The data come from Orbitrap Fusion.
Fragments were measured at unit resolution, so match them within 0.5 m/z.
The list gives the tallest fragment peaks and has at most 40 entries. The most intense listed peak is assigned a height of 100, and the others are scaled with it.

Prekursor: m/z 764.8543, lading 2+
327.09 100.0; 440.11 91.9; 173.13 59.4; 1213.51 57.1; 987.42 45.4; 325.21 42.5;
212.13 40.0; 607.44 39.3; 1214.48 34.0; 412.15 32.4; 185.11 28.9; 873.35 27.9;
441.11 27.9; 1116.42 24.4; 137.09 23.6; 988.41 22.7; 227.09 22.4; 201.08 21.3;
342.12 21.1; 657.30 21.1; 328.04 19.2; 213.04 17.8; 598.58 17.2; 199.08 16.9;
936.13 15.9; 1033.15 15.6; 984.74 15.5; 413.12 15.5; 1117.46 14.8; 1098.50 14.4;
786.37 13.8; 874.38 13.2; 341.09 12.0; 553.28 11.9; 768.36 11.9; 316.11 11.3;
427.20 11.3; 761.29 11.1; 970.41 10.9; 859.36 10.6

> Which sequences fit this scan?
SLDPENSETELER(+10.01) [0.99]

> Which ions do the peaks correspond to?
mz,ion
173.13,a2+
185.11,y1+
201.08,b2+
316.11,b3+
413.12,b4+
427.20,y3+
607.44,y10++
657.30,y5+
768.36,y6-H2O+
786.37,y6+
873.35,y7+
874.38,y7+ 13C
970.41,y8-NH3+
987.42,y8+
988.41,y8+ 13C
1098.50,y9-H2O+
1116.42,y9+
1117.46,y9+ 13C
1213.51,y10+
1214.48,y10+ 13C

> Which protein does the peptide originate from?
Shootin-1 (SHTN1, A0MZ66), residues 467 to 479.